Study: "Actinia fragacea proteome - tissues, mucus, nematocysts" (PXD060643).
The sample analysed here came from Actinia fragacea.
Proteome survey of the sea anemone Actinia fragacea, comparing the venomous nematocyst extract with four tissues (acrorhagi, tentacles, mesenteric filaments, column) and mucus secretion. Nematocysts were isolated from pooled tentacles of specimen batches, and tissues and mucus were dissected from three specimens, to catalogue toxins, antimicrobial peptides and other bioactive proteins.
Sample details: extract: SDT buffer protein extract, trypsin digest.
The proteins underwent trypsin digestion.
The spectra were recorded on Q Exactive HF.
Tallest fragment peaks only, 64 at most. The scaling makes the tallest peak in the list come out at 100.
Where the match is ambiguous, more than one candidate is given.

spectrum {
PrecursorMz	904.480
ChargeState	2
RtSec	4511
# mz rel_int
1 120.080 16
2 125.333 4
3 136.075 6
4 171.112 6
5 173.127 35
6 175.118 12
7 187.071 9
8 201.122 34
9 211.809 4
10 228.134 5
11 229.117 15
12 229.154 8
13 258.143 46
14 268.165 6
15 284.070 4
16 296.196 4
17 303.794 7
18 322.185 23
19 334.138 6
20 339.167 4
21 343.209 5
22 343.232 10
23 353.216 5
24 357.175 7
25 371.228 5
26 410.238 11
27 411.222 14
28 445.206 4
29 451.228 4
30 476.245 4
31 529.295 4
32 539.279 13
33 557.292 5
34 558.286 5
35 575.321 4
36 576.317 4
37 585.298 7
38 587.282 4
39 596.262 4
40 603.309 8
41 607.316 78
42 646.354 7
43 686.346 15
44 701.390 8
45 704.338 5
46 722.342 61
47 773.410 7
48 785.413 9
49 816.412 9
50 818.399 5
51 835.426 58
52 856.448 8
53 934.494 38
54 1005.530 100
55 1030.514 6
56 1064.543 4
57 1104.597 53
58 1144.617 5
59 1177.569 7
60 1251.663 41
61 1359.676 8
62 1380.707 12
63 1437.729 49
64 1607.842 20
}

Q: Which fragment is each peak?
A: [(175.118, "y1"), (322.185, "y2"), (451.228, "y3"), (607.316, "y5"), (722.342, "y6"), (835.426, "y7"), (934.494, "y8"), (1005.530, "y9"), (1104.597, "y10"), (1251.663, "y11"), (1380.707, "y12"), (1437.729, "y13"), (1607.842, "y15"), (201.122, "b2"), (258.143, "b3"), (371.228, "b4"), (557.292, "b6"), (704.338, "y6-H2O"), (818.399, "y7-NH3"), (353.216, "b4-H2O"), (410.238, "b5-H2O"), (539.279, "b6-H2O"), (686.346, "b7-H2O"), (785.413, "b8-H2O"), (856.448, "b9-H2O"), (173.127, "a2"), (343.232, "a4"), (529.295, "a6"), (171.112, "internal GL"), (187.071, "internal GE"), (228.134, "internal GLG"), (229.117, "internal LN[+0.9840]"), (334.138, "internal GEF"), (357.175, "internal GLGE"), (120.080, "immonium F")]

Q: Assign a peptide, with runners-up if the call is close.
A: TVGLGEFVAVLN[+0.9840]GVEFR
How sure: firm

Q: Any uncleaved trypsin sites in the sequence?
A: Missed cleavages: none.